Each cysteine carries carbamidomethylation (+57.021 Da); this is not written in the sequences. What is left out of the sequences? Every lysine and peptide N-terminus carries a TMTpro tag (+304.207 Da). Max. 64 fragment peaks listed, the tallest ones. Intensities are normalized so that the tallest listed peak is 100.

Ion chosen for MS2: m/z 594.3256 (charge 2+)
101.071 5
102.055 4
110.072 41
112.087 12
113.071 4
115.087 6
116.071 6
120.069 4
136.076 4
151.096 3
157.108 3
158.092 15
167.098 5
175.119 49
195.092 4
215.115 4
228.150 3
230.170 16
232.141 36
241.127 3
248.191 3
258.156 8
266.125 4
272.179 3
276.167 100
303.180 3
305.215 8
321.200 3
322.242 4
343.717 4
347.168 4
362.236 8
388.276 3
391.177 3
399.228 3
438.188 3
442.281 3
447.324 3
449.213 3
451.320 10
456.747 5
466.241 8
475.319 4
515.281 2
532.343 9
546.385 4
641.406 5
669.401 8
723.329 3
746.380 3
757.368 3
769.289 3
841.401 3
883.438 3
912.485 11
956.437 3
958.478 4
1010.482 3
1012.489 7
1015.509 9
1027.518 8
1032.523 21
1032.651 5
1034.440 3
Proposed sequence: GLGHQDTR
Certainty: near certain, 99%
Formula: C43[13C]7H83N15[15N]2O16 | Monoisotopic mass: 1186.6379 Da | Error: -1.1 ppm | Bond coverage: 6 of 7 | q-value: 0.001 | Source protein: Mitochondrial Rho GTPase 2 (RHOT2, Q8IXI1) | Residues: 440-447 | Species: Homo sapiens | Precursor neutral mass: 1186.637 Da
Peaks accounted for: 175.119 = y1 +R, 276.167 = y2 +T, 362.236 = b1 +G, 475.319 = b2 +L, 532.343 = b3 +G, 669.401 = b4 +H, 912.485 = b6 +QD, 456.747 = b6++, 157.108 = y1-H2O, 158.092 = y1-NH3, 258.156 = y2-H2O, 447.324 = a2, 641.406 = a4, 266.125 = HQ internal, 101.071 = imm. Q, 110.072 = imm. H, 112.087 = imm. R-NH3, 305.215 = whole tag

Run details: In terms of species, the sample is from Homo sapiens. Conditions of this sample: strain: HepaRG. Protein cleavage by trypsin.